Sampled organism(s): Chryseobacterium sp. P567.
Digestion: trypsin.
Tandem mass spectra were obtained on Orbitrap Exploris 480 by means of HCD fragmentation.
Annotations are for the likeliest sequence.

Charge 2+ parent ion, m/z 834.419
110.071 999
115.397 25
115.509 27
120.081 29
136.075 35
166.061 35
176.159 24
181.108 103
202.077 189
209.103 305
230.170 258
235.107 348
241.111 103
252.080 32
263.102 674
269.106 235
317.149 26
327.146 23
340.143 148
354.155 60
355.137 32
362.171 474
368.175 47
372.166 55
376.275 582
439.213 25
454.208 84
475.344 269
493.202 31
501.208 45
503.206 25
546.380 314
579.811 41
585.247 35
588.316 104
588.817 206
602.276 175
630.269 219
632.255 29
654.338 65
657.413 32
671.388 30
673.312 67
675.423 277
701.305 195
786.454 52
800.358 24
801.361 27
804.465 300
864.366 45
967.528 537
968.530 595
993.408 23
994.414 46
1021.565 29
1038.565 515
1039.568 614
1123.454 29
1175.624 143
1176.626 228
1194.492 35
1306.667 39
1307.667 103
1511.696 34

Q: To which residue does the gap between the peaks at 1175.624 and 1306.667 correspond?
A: Gap 131.043: methionine (M), residue mass 131.040.

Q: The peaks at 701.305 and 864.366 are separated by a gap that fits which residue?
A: A gap of 163.061 fits tyrosine (Y), residue mass 163.063.

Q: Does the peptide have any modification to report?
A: Yes, it carries a TMT 6/10/11-plex tag on K12.

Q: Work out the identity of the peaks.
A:
ion	m/z
imm. H	110.071
b2	263.102
y7 M+1	1039.568
y6 M+1	968.530
y1	376.275
y6	967.528
y7	1038.565
b3	362.171
a2	235.107
y3	546.380
internal HA	209.103
y5	804.465
y4	675.423
y2	475.344
cleaved tag	230.170
internal MH	269.106
b5	630.269
b6	701.305
a5	602.276
internal MHA	340.143
y8	1175.624
y8++	588.316
internal HA-CO	181.108
internal MH-CO	241.111
a6	673.312
internal HAY	372.166
y5-H2O	786.454
internal VMH	368.175
internal HAYE	501.208
b7	864.366
y9	1306.667
imm. Y	136.075
y4-H2O	657.413
imm. F	120.081
internal MHAY	503.206
internal VMHA	439.213
b8	993.408

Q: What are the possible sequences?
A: DFVMHAYEEAVK(+229.16) (confidence 99%)

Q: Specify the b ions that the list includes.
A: b2, b3, b5, b6, b7 and b8.